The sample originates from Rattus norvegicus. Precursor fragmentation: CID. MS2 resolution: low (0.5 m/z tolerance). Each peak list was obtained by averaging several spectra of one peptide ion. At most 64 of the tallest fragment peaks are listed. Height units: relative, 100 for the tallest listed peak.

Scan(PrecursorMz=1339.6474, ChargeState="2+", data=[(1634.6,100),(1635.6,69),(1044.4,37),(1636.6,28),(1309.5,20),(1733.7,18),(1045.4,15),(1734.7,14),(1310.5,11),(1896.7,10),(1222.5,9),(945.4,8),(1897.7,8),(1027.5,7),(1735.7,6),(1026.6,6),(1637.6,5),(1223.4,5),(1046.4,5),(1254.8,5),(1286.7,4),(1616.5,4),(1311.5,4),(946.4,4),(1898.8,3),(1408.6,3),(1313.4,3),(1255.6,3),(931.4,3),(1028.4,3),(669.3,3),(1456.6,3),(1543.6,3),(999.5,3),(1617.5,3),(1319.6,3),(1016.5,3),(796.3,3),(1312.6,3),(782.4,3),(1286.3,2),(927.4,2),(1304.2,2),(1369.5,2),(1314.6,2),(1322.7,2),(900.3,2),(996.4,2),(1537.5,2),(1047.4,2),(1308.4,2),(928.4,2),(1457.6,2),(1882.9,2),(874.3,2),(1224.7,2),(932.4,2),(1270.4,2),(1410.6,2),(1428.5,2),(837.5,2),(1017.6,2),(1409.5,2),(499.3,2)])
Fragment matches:
mz,ion
796.3,y7
996.4,y9 +SI
1222.5,y11 +PE
1309.5,y12 +S
1408.6,y13 +V
1634.6,y15 +PE
1733.7,y16 +V
1896.7,y17 +Y
669.3,b6
782.4,b7 +L
945.4,b8 +Y
1044.4,b9 +V
1369.5,b12 +PEV
1456.6,b13 +S
1882.9,b17
927.4,b8-18
1027.5,b9-17
1016.5,a9
946.4,b8 isotope
1028.4,b9-17 isotope
1045.4,b9 isotope
1223.4,y11 isotope
1310.5,y12 isotope
1409.5,y13 isotope
1457.6,b13 isotope
1635.6,y15 isotope
1734.7,y16 isotope
1897.7,y17 isotope
Candidates:
1. LGPC[+57.0215]LQLYVPEVSPESIMEC[+57.0215]ATGK	highly likely
Formula: C116H188N28O38S3
Explained intensity: 74%
Taxon: Rattus norvegicus
Order not fixed by the main ion series: L1-Q6, P10-E11, P14-E15, S16-I17, M18-K24